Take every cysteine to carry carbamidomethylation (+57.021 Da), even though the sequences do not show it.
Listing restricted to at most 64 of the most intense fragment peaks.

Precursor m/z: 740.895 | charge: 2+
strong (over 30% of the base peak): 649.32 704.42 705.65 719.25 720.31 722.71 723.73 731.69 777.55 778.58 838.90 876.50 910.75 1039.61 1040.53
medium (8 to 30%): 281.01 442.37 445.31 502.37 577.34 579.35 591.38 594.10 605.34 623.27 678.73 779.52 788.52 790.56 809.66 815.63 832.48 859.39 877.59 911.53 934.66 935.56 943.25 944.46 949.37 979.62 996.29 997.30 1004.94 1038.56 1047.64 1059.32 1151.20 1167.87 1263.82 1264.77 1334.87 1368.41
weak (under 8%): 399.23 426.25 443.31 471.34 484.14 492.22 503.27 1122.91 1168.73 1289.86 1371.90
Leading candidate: IAEQYVGAFGNIAK
Confidence in the match: very high
Modified residues: none
Share of listed intensity explained: 43%
Cleavages seen: 8 of 13
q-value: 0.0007
Measured neutral mass: 1479.775 Da
Order not shown by the fragments: I1-Q4, G7-A8, N11-I12
Peak annotations: b4 at 442.37 | y4 at 445.31 | y5 at 502.37 | y5+i at 503.27 | a5 at 577.34 | b5 at 605.34 | y6 or y12^2 at 649.32 | b6 at 704.42 | parent-H2O^2 at 731.69 | y8 at 777.55 | y8+i at 778.58 | b8 at 832.48 | y9 at 876.50 | y9+i at 877.59 | b9 at 979.62 | y10 at 1039.61 | y10+i at 1040.53 | b12 at 1263.82 | b13 at 1334.87

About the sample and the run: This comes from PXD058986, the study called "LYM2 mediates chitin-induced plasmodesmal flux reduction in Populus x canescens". In terms of species, the sample is from Populus tremula x Populus alba. The sample: strain: INRA 717-1B4; material: leaf; extract: chitin bead affinity pull-down, SDS-PAGE gel slice in-gel tryptic digest. Enzyme used for proteolysis: trypsin. Instrument = LTQ Orbitrap Velos. Fragments were measured at unit resolution, so match them within 0.5 m/z.